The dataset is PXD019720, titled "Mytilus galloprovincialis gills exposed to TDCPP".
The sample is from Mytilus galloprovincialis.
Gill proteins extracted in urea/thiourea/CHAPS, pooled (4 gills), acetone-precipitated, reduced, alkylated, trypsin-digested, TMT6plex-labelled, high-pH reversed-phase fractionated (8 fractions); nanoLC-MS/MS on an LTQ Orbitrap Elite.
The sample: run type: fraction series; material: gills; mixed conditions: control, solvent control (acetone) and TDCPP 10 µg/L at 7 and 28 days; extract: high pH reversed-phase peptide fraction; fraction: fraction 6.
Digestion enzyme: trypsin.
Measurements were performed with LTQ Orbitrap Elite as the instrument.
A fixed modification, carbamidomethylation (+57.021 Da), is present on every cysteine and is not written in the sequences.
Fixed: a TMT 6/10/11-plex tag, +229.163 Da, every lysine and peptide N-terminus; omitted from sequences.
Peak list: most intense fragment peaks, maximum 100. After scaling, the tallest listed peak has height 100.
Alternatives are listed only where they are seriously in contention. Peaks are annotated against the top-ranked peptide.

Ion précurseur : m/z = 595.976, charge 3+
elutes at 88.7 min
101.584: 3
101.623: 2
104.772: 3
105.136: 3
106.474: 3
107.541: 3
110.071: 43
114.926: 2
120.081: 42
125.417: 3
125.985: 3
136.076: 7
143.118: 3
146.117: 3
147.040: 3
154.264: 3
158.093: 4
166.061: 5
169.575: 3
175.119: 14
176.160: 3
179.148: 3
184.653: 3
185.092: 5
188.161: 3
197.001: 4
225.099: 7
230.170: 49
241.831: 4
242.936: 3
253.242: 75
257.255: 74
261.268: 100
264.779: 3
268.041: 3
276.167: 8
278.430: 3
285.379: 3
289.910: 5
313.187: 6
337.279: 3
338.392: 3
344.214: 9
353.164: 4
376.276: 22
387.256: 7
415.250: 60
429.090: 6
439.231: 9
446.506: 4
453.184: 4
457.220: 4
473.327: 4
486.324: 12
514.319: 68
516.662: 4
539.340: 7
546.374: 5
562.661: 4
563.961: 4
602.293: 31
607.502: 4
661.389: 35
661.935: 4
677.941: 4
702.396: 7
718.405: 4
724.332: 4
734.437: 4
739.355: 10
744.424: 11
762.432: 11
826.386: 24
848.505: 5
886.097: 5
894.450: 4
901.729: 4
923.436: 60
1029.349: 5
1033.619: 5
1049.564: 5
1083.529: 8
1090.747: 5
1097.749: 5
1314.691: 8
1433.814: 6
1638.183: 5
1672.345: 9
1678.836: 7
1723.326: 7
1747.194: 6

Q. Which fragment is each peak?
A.
mz,ion
110.071,immonium H
120.081,immonium F
136.076,immonium Y
158.093,y1-NH3
175.119,y1
185.092,int PS
225.099,int SH
230.170,intact tag
276.167,y2
344.214,b1
387.256,a2
415.250,b2
439.231,y3
486.324,a3
514.319,b3
602.293,y4
661.389,b4
734.437,a5
739.355,y5
744.424,b5-H2O
762.432,b5
826.386,y6
923.436,y7

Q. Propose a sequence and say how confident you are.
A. NAVFTTPSHYYTR (confidence 99%)